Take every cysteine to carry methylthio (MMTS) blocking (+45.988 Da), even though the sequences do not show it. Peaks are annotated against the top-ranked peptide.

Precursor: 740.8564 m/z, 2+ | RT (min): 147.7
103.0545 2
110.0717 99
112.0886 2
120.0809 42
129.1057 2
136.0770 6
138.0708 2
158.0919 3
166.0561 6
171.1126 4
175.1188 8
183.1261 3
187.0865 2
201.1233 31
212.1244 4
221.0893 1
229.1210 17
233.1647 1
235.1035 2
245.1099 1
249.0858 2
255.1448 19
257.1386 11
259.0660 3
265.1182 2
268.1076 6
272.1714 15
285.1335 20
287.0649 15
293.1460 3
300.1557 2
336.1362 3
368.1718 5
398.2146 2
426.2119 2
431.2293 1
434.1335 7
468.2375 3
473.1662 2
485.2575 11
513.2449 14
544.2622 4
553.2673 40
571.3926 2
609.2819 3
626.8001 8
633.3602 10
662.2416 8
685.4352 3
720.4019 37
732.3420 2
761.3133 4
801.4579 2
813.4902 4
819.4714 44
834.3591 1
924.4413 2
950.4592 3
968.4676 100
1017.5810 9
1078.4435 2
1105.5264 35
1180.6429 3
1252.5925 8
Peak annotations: {"y1 +R": 175.12, "y2 +P": 272.17, "y6": 720.40, "y7 +V": 819.47, "y8 +C": 968.47, "y9 +H": 1105.53, "y9^2+": 553.27, "y10 +F": 1252.59, "y10^2+": 626.80, "b2 +DL": 229.12, "b4 +FH": 513.24, "b5 +C": 662.24, "b6 +V": 761.31, "y1-NH3": 158.09, "y2-NH3": 255.14, "y7-H2O": 801.46, "y8-H2O": 950.46, "y9-H2O^2+": 544.26, "b9-H2O": 1078.44, "a2": 201.12, "prec-NH3^2+": 732.34, "internal FH-CO": 257.14, "internal HC-CO": 259.07, "internal FH": 285.13, "internal HC": 287.06, "internal FHC": 434.13, "internal HCVS": 473.17, "immonium H": 110.07, "immonium F": 120.08}
Call: DLFHCVSFTLPR
Confidence: high
Modified residues: only the fixed ones | Elemental formula: C67H101N17O17S2 | Theoretical neutral mass: 1479.7003 Da | Error: -1.4 ppm | Backbone bonds with an ion: 7 of 11 | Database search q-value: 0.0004 | Source protein: Alpha-2-macroglobulin (A2M, Q7SIH1) | Organism: Bos taurus | Observed mass: 1479.698 Da
Probable co-eluting peptide: LGEYGFQNALIVR [z=2] - b2 171.11, b3 300.16, y5 571.39, y6 685.44, y7 813.49, y9 1017.58, y10 1180.64

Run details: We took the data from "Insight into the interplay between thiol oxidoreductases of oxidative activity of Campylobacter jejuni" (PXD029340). This sample is of Campylobacter jejuni subsp. jejuni 81116 origin. Conditions of this sample: strain: 81116; genome: CP000814; material: cells; extract: periplasmic proteins (osmotic shock, TCA precipitation); medium: BHI with 5% fetal bovine serum; time: 16-18 h; setting: microaerobic, 37 °C. Protease: trypsin. Instrument: Q Exactive.